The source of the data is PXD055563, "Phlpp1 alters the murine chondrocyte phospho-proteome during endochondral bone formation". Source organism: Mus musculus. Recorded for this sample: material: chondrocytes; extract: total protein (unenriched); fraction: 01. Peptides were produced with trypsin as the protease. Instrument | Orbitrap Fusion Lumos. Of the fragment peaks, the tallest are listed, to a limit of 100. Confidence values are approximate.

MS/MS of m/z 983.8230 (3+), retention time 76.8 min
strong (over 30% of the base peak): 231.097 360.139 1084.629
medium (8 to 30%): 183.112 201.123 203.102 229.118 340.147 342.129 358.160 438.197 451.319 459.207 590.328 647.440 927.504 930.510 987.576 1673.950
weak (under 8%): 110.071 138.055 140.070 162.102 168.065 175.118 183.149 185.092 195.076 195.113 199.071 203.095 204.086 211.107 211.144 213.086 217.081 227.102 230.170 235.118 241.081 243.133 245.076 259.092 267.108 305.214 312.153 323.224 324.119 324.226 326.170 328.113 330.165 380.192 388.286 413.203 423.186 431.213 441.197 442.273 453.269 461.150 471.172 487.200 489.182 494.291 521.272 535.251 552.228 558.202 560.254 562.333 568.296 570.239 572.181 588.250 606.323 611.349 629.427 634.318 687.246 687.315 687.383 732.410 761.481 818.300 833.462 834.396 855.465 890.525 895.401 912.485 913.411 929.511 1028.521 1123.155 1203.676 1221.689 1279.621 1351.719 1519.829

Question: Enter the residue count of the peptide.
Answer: Residues: 23.

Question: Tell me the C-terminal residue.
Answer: K, that is, lysine.

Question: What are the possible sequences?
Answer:
#1 TEEVEVESEEDPILEHPPENPVK[+304.2071] (very high, 99%)

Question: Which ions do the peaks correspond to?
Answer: immonium H 110.07 | int PI-CO 183.15 | int PP 195.11 | int ES-H2O 199.07 | int EV-CO 201.12 | a2 203.10 | int EV-H2O 211.11 | int PI 211.14 | b2-H2O 213.09 | int ES 217.08 | int PE 227.10 | int EV 229.12 | b2 231.10 | int HP 235.12 | int EE-H2O 241.08 | int LE 243.13 | int ED 245.08 | int EE 259.09 | int EH 267.11 | tag ion 305.21 | y3^2 324.23 | int DPI 326.17 | int EEV-H2O 340.15 | b3-H2O 342.13 | int EEV 358.16 | b3 360.14 | int LEH 380.19 | a4 431.21 | int PPEN 438.20 | b4-H2O 441.20 | y1 451.32 | int PILE 453.27 | b4 459.21 | int SEED 461.15 | int EEDP 471.17 | int EEVE 487.20 | y6^2 494.29 | int PPENP 535.25 | a5 560.25 | b5-H2O 570.24 | b5 588.25 | int PILEH 590.33 | y8^2 611.35 | y3-H2O 629.43 | int PPENPV 634.32 | y3 647.44 | b6 687.32 | int PILEHP 687.38 | y10^2 732.41 | y4 761.48 | y5 890.53 | y6 987.58 | y7 1084.63 | y8-H2O 1203.68 | y8 1221.69 | y12 1673.95

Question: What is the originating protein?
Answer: Protein IMPACT (Impact, O55091), residues 130 to 152.